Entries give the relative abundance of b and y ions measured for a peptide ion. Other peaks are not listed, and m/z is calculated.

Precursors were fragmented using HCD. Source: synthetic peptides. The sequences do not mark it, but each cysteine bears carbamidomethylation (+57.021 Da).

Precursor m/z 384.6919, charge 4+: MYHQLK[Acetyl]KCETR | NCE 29
	(175.12 210) "y1"
	(276.17 639) "y2"
	(283.12 120) "y4(2+)"
	(326.18 10) "y7(3+)"
	(347.17 190) "y5(2+)"
	(405.21 370) "y3"
	(414.55 769) "y9(3+)"
	(432.17 40) "b3"
	(432.22 440) "y6(2+)"
	(468.91 460) "y10(3+)"
	(488.77 240) "y7(2+)"
	(552.80 250) "y8(2+)"
	(565.24 999) "y4"
	(621.32 270) "y9(2+)"
	(693.33 490) "y5"
	(863.44 160) "y6"
	(976.52 90) "y7"

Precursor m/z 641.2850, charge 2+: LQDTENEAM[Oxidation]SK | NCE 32
	(147.11 40) "y1"
	(234.14 140) "y2"
	(242.15 709) "b2"
	(357.18 200) "b3"
	(381.18 190) "y3"
	(452.22 270) "y4"
	(458.22 40) "b4"
	(463.20 10) "y8(2+)"
	(581.26 140) "y5"
	(584.74 60) "y10(2+)"
	(587.27 10) "b5"
	(695.30 290) "y6"
	(824.35 180) "y7"
	(830.35 10) "b7"
	(925.39 300) "y8"
	(1040.42 999) "y9"
	(1168.48 40) "y10"

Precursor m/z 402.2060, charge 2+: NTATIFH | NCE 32
	(156.08 999) "y1"
	(216.10 150) "b2"
	(287.14 20) "b3"
	(303.15 669) "y2"
	(416.23 150) "y3"
	(517.28 210) "y4"
	(588.31 120) "y5"

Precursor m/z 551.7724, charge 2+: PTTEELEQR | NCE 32
	(175.12 170) "y1"
	(199.11 390) "b2"
	(300.16 40) "b3"
	(303.18 250) "y2"
	(429.20 40) "b4"
	(432.22 140) "y3"
	(452.72 20) "y7(2+)"
	(545.30 270) "y4"
	(558.24 70) "b5"
	(671.32 30) "b6"
	(674.35 370) "y5"
	(800.37 10) "b7"
	(803.39 330) "y6"
	(904.44 999) "y7"
	(928.43 10) "b8"
	(1005.48 699) "y8"